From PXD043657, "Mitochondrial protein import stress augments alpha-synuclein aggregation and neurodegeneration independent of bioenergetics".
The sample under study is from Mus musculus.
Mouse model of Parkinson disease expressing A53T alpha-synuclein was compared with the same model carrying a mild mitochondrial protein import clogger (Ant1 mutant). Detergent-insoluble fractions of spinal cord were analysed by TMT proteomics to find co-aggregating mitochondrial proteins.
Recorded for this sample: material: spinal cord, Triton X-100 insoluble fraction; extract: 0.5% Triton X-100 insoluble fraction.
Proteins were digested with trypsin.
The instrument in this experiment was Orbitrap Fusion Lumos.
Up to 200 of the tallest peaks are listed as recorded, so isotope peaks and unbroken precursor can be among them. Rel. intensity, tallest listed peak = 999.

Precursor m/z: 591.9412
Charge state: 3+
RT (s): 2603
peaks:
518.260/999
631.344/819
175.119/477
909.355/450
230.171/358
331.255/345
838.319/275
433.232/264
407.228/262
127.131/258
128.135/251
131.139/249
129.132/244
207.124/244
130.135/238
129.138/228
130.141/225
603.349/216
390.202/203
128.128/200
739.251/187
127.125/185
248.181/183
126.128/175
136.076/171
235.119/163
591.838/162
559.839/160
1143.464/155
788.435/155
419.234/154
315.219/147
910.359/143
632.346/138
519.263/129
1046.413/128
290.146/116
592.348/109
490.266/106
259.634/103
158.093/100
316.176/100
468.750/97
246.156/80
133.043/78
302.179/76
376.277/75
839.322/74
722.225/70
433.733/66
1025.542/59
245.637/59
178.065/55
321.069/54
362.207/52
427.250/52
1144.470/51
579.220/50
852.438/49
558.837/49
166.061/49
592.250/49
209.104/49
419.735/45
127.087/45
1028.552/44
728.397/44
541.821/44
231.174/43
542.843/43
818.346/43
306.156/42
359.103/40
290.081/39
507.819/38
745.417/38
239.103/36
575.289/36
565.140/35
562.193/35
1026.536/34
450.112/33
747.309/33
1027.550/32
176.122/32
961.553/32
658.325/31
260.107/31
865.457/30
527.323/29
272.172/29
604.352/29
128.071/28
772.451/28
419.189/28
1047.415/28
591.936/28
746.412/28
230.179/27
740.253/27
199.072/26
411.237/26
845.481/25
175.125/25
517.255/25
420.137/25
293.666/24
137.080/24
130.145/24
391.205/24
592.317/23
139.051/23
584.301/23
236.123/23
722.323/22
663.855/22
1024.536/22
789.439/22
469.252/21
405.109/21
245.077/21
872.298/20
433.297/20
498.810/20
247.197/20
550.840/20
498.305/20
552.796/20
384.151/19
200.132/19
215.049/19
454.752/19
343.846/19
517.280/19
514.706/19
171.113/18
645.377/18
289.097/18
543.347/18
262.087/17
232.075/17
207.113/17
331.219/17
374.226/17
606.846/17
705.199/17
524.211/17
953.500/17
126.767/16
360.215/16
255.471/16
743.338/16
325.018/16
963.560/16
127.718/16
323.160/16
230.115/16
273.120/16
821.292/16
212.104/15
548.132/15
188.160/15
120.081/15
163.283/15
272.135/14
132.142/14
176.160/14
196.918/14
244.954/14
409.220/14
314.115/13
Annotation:
reporter ion 126.128
reporter ion 127.125
reporter ion 127.131
reporter ion 128.128
reporter ion 128.135
reporter ion 129.132
reporter ion 129.138
reporter ion 130.135
reporter ion 130.141
reporter ion 130.145
reporter ion 131.139
reporter ion M+1 132.142
immonium C(cam) 133.043
y1-NH3 158.093
int(AV) 171.113
y1 175.119
y1 M+1 176.122
int(PH-CO) 207.124
int(HA) 209.104
tag ion 230.171
tag ion M+1 231.174
int(PH) 235.119
int(PH) M+1 236.123
int(ED) 245.077
int(VC(cam)) 260.107
int(C(cam)E-CO) 262.087
y2-H2O 272.135
y2-NH3 273.120
int(C(cam)E) 290.081
y2 290.146
int(PHA) 306.156
int(C(cam)C(cam)) 321.069
a1 362.207
b1 390.202
b1 M+1 391.205
int(C(cam)ED) 405.109
y3 419.189
int(VC(cam)C(cam)) 420.137
b5^2 433.232
b5^2 M+1 433.733
int(C(cam)C(cam)E) 450.112
b6^2 468.750
b6^2 M+1 469.252
a2 490.266
y8-H2O^2 514.706
b2 518.260
b2 M+1 519.263
y4-NH3 562.193
int(C(cam)C(cam)ED) 565.140
y4 579.220
p^3 591.936
a3 603.349
a3 M+1 604.352
b3 631.344
b3 M+1 632.346
y5-NH3 722.225
b4 728.397
y5 739.251
y5 M+1 740.253
y6-NH3 821.292
y6 838.319
y6 M+1 839.322
b5 865.457
y7 909.355
y7 M+1 910.359
y8 1046.413
y8 M+1 1047.415
y9 1143.464
y9 M+1 1144.470
Peptide: (tmt)-C(cam)QLPHAVC(cam)C(cam)EDR (very high)
Chemical formula: C68[13C]4H117N22[15N]O23S3
Monoisotopic mass: 1772.7959 Da
Precursor mass error: +3.3 ppm
Bonds covered: 11 of 11
From protein: Progranulin (Grn, P28798)
Species: Mus musculus
Observed mass: 1772.802 Da
Cleavage: one end was not made by the enzyme
Order not fixed by the main ion series: none